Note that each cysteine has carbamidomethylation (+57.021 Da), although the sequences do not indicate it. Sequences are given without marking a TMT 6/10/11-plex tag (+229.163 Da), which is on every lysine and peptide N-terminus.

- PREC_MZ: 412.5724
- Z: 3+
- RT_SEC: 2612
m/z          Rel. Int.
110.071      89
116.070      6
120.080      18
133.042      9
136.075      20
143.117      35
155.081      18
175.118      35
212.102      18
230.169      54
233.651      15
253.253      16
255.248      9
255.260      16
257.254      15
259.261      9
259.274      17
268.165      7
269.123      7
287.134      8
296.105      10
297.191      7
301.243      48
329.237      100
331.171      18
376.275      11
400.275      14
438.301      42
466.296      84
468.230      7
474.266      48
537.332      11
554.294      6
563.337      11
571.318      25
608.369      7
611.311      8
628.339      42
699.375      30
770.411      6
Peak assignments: y1 +R at 175.118; y4 +GLE at 474.266; y5 +P at 571.318; y6 +G at 628.339; y7 +A at 699.375; y8 +A at 770.411; b1 +V at 329.237; b2 +H at 466.296; b2²⁺ at 233.651; b3 +A at 537.332; b4 +A at 608.369; y2-NH3 at 287.134; y5-NH3 at 554.294; y6-NH3 at 611.311; a1 at 301.243; a2 at 438.301; internal GP at 155.081; internal GPG at 212.102; internal PGL at 268.165; imm(H) at 110.071; intact tag at 230.169
Peptide call: VHAAGPGLER 0.99
Modified residues: only the fixed ones
Molecular formula: C51[13C]4H91N16[15N]O15
Mass error: -2.5 ppm
Neutral mass: 1234.695 Da
Order not shown by the fragments: G7-E9

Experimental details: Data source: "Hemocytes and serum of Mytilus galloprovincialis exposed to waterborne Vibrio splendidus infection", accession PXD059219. The sample was taken from Mytilus galloprovincialis. Cleavage enzyme: trypsin. Mass spectrometer: LTQ Orbitrap Elite.